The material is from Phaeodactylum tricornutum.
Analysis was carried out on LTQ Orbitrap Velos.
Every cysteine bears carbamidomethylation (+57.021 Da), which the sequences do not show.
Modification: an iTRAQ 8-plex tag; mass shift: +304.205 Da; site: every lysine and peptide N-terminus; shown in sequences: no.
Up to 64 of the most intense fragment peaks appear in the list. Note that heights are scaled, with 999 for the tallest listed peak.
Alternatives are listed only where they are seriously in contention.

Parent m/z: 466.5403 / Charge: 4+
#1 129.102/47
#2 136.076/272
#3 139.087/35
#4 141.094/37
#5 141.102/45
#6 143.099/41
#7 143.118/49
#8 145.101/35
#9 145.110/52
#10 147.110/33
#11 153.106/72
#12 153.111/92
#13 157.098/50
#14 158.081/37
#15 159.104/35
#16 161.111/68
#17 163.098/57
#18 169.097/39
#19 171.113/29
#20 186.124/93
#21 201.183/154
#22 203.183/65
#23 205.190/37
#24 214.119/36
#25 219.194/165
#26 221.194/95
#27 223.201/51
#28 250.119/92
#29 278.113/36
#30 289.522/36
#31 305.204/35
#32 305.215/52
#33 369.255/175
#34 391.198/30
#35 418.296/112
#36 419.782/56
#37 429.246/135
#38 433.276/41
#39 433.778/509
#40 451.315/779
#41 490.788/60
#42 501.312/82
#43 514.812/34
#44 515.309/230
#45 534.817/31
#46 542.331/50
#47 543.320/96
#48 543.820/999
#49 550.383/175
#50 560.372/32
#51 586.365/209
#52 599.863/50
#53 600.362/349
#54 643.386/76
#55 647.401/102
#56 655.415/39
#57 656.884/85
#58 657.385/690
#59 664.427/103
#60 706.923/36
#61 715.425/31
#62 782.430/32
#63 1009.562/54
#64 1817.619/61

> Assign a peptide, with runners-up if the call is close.
KEYGLNVK [0.99]

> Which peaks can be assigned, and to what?
136.076 -> immonium Y | 143.118 -> GL-CO internal | 171.113 -> GL internal | 186.124 -> NV-CO internal | 214.119 -> NV internal | 305.215 -> cleaved tag | 369.255 -> b1++ | 433.778 -> b2++ | 451.315 -> y1 | 490.788 -> y6-NH3++ | 515.309 -> b3++ | 534.817 -> b4-H2O++ | 543.820 -> b4++ | 550.383 -> y2 | 600.362 -> b5++ | 647.401 -> y3-NH3 | 657.385 -> b6++ | 664.427 -> y3 | 706.923 -> b7++

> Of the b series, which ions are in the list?
b1, b2, b3, b4, b5, b6 and b7.